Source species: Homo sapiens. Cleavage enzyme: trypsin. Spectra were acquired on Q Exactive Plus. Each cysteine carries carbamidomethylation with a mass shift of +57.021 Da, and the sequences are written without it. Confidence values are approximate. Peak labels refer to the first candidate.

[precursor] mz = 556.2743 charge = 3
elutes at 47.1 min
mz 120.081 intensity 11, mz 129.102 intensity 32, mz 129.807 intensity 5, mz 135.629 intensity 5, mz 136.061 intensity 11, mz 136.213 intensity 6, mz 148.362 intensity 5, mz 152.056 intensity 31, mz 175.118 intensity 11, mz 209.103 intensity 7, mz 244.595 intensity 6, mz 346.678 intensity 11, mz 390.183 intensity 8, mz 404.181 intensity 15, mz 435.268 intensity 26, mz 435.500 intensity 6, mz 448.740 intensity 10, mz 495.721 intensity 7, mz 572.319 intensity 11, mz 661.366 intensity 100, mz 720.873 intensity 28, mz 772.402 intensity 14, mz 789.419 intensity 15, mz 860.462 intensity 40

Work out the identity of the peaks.
- y1, 175.118
- y3, 435.268
- y5, 661.366
- y6, 789.419
- y7, 860.462
- b7++, 404.181
- y6-NH3, 772.402
- y13-H3PO4++, 720.873
- b6-H3PO4, 572.319
- int(HA), 209.103
- immonium F, 120.081

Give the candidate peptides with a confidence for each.
KGS(ph)FGLHAQPEFLR (99%)

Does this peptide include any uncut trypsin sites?
1 altogether: after K1.

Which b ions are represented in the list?
b7.